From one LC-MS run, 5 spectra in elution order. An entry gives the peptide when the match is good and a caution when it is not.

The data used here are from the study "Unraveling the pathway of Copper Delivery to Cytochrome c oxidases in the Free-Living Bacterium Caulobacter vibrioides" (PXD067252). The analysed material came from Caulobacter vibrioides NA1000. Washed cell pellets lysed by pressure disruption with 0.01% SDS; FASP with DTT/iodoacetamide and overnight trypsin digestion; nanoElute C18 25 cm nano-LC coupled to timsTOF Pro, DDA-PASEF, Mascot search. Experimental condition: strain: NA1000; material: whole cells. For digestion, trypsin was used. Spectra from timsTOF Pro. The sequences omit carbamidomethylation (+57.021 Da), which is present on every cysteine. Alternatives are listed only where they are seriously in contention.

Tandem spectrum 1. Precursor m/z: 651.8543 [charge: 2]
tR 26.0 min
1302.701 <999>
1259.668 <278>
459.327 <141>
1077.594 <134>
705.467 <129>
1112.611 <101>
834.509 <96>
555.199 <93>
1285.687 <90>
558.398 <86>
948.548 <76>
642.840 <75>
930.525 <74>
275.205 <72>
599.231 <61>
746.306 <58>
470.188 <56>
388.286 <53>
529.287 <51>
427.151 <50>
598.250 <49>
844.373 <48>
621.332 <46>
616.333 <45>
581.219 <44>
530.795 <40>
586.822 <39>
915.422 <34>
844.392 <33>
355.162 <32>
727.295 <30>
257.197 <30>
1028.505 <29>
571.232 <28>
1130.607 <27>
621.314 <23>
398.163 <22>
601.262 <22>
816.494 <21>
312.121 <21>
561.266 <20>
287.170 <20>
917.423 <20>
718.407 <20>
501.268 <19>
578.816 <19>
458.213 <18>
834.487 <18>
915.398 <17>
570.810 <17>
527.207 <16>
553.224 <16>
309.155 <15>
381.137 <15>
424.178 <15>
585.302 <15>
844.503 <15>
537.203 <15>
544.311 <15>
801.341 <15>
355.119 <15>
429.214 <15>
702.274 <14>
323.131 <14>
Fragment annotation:
257.20	y2-H2O
275.21	y2
355.16	b4
388.29	y3
459.33	y4
530.80	y9-NH3++
558.40	y5
581.22	b6-NH3
598.25	b6
616.33	y11++
642.84	precursor-H2O++
705.47	y6
727.30	b7-H2O
816.49	y7-H2O
834.51	y7
844.39	b8
915.42	b9
930.53	y8-H2O
948.55	y8
1028.51	b10
1077.59	y9
1130.61	y10-H2O
1302.70	precursor
First choice: AT[Dehydrated]AENEFVALKK
ID confidence: moderate, 80%
Next best: -

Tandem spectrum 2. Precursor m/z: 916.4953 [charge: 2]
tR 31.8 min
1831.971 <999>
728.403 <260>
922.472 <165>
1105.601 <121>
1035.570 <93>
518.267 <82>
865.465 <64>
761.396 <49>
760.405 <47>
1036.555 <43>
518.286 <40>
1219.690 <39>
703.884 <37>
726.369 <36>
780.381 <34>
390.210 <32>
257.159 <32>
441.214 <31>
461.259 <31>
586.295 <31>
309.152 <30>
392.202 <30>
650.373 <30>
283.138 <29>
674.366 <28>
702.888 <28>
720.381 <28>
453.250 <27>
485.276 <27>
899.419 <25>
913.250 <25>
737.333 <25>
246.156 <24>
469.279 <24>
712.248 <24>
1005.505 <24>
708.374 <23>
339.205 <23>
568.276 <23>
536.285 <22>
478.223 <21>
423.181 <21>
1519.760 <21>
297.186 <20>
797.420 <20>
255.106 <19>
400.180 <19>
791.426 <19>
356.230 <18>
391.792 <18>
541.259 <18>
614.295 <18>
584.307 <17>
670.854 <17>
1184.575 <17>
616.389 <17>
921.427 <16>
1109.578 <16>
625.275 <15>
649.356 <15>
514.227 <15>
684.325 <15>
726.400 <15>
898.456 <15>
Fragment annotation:
246.16	y2
339.21	internal PIGA
390.21	y4
518.27	y6
518.29	y11++
649.36	b14-NH3++
674.37	y15++
702.89	y16++
708.37	b8-H2O
726.37	b8
728.40	y8
760.41	y17++
780.38	b9-NH3
797.42	b9
865.47	y9
922.47	y10
1035.57	y11
1219.69	y13
1831.97	precursor
First choice: VNVN[Deamidated]GGAIAIGHPIGASGAR
ID confidence: very high, 98%
Next best: -

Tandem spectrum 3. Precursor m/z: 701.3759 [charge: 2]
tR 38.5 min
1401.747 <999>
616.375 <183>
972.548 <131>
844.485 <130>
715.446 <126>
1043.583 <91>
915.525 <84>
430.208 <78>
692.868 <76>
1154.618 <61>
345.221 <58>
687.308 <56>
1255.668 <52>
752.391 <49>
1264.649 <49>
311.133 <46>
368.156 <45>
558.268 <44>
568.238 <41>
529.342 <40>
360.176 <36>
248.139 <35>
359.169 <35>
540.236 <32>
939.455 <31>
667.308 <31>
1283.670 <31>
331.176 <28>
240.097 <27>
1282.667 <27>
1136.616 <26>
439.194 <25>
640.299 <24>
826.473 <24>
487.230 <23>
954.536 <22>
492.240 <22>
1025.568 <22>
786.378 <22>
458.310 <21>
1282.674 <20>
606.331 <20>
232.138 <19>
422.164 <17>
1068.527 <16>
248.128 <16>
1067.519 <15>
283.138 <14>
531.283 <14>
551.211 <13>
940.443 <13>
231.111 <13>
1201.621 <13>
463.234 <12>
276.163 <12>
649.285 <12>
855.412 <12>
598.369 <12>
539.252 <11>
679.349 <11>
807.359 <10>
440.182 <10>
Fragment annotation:
231.11	b2
232.14	y2
283.14	internal T[Dehydrated]QA
331.18	a3
345.22	y3
359.17	b3
430.21	b4
458.31	y4
487.23	b5
529.34	y5
558.27	b6
598.37	y6-H2O
616.38	y6
687.31	b7
692.87	precursor-NH3++
715.45	y7
786.38	b8
826.47	y8-H2O
844.49	y8
855.41	b9-H2O
915.53	y9
954.54	y10-H2O
972.55	y10
1025.57	y11-H2O
1043.58	y11
1154.62	y12-NH3
1401.75	precursor
First choice: FT[Dehydrated]QAGAEVSALLGR
ID confidence: high, 85%
Next best: -

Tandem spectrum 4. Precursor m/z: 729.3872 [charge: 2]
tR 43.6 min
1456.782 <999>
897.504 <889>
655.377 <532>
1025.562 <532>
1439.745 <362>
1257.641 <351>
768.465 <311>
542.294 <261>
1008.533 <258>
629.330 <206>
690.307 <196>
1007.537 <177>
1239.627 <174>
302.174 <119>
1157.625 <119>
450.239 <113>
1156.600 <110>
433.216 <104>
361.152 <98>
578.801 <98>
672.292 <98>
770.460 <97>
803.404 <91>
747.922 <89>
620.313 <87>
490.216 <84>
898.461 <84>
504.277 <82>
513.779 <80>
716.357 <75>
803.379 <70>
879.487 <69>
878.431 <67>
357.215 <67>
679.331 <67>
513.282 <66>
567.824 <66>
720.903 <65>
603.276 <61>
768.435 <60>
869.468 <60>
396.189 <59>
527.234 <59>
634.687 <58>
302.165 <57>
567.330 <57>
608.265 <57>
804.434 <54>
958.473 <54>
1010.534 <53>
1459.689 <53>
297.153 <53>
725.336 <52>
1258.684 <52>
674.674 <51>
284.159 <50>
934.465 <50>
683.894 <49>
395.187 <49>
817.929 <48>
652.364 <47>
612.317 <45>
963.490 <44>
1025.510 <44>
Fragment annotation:
284.16	b3-H2O
302.17	b3
361.15	internal TMQ
396.19	internal NN[Ammonia-loss]IA
433.22	b4
504.28	y9-H2O++
513.28	y9++
513.78	y9++ M+1
542.29	y5
578.80	y10++
620.31	y11-H2O++
629.33	y11++
655.38	y6
672.29	b6-H2O
690.31	b6
768.47	y7
803.40	b7
879.49	y8-H2O
897.50	y8
898.46	b8-H2O
1007.54	y9-H2O
1008.53	y9-NH3
1025.56	y9
1156.60	y10
1239.63	y11-H2O
1257.64	y11
First choice: TVTMQELINN[Ammonia-loss]IAK
ID confidence: very low, 35%
Next best: TVTMQELIN[Ammonia-loss]NIAK (very low, 35%)
The fragments leave the site open.

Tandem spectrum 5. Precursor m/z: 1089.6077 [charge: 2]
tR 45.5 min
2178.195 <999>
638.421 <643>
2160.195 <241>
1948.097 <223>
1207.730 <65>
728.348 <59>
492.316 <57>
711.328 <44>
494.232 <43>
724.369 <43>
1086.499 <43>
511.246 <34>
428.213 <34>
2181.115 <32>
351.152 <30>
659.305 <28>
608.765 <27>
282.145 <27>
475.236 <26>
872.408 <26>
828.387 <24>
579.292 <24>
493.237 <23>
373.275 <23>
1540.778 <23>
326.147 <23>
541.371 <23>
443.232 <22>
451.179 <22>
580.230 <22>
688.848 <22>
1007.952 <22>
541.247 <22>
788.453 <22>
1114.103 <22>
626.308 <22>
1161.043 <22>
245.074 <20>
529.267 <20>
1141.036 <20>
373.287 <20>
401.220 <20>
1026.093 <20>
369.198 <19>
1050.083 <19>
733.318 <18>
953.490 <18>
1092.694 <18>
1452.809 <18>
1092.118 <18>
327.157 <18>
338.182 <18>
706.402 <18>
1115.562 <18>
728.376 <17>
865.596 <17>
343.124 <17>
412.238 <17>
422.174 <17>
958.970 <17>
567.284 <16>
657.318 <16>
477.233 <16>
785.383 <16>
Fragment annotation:
373.29	y3
428.21	b4
492.32	internal PPALI
511.25	b5-H2O
529.27	b5
541.37	y5
638.42	y6
657.32	b6
711.33	b7-NH3
728.35	b7
785.38	b8
872.41	b9
1086.50	b11
1092.69	y10
1207.73	y11
1540.78	b15
2178.20	precursor
First choice: QTPTTQAGSVDLN[Deamidated]LIPPALIK
ID confidence: high, 95%
Next best: -